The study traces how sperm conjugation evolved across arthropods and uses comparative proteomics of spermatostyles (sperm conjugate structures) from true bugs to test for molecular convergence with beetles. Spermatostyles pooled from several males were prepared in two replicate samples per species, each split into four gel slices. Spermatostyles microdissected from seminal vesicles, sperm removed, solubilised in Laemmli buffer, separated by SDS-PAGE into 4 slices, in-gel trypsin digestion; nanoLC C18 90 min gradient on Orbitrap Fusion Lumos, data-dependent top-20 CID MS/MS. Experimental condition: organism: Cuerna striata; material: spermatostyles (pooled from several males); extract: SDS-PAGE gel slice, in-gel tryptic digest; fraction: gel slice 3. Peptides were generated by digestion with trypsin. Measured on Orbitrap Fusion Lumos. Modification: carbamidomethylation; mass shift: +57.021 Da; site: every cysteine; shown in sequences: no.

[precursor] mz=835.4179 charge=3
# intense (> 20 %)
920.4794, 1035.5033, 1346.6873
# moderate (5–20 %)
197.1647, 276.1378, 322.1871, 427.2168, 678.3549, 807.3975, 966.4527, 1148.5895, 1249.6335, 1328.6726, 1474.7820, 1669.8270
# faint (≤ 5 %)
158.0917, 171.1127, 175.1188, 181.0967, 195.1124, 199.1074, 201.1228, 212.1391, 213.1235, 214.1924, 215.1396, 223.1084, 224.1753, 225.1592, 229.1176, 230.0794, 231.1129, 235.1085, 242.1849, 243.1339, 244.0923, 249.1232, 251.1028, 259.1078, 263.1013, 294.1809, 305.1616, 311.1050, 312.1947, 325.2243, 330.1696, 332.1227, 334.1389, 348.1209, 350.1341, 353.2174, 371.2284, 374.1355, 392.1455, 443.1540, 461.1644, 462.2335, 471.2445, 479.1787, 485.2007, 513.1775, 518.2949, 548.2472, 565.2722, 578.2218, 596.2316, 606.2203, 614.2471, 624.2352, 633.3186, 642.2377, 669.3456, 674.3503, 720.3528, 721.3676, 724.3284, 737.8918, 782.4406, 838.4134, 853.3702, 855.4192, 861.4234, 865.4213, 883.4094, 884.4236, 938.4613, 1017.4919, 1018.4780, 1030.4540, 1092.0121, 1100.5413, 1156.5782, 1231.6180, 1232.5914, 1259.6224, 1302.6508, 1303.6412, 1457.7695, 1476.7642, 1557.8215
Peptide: KIEFDSYM(ox)KPTLDLELNEFR, firm, 99%
Formula: C113H174N26O36S
Monoisotopic mass: 2503.2305 Da
Bond coverage: 17 of 19
Explained peaks: y1-NH3 (158.0917) | internal-PT-CO (171.1127) | y1 (175.1188) | internal-PT-H2O (181.0967) | internal-PT (199.1074) | internal-LD-CO (201.1228) | a2 (214.1924) | internal-TL (215.1396) | internal-SY-CO (223.1084) | b2-H2O (224.1753) | b2-NH3 (225.1592) | internal-LD (229.1176) | internal-FD-CO (235.1085) | b2 (242.1849) | internal-IE (243.1339) | internal-NE (244.0923) | internal-SY (251.1028) | internal-FD (263.1013) | internal-M(ox)K (276.1378) | y2-NH3 (305.1616) | internal-YM(ox) (311.1050) | y2 (322.1871) | internal-FDS-H2O (332.1227) | internal-FDS (350.1341) | b3-H2O (353.2174) | b3 (371.2284) | internal-EFD-H2O (374.1355) | internal-EFD (392.1455) | internal-PTLD (427.2168) | internal-LDLE (471.2445) | internal-EFDS (479.1787) | b4 (518.2949) | y4-NH3 (548.2472) | y4 (565.2722) | b5 (633.3186) | internal-PTLDLE (669.3456) | y5 (678.3549) | b6 (720.3528) | y12 2+ (737.8918) | y6 (807.3975) | a7 (855.4192) | b7 (883.4094) | y14-NH3 2+ (884.4236) | y7 (920.4794) | b8-CH4SO (966.4527) | y8-H2O (1017.4919) | y8-NH3 (1018.4780) | b8 (1030.4540) | y8 (1035.5033) | b18 2+ (1092.0121) | y9 (1148.5895) | y10-H2O (1231.6180) | y10 (1249.6335) | y11-H2O (1328.6726) | y11 (1346.6873) | y12-NH3 (1457.7695) | y12 (1474.7820) | y13-CH4SO (1557.8215)